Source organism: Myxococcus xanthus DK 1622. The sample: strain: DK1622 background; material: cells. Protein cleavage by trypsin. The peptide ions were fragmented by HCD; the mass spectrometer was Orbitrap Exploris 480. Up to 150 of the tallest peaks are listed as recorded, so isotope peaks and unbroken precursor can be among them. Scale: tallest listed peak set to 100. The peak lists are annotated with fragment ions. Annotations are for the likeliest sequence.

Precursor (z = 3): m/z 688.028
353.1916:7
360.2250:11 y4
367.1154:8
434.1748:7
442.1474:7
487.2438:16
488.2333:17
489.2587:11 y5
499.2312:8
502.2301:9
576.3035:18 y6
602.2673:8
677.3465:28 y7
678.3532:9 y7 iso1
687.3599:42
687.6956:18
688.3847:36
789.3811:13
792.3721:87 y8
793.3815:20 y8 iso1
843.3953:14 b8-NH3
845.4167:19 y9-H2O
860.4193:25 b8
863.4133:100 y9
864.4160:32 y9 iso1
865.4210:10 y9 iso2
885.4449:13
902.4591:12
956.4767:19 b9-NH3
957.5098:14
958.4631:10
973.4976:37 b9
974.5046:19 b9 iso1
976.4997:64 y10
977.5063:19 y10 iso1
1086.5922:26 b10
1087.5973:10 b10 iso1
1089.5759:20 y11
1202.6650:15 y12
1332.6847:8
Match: ALFGDNLELLLADTSEAAAK, probable
Formula: C91H148N22O32
Calculated monoisotopic mass: 2061.0630 Da
Share of listed intensity explained: 71%
Bonds covered: 9 of 19
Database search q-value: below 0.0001
Protein: Putative alanine dehydrogenase (MXAN_7463, Q1CVK6)
Residues: 149-168
Precursor neutral mass: 2061.062 Da
Residues whose order the peaks leave open: A1-E8, A17-K20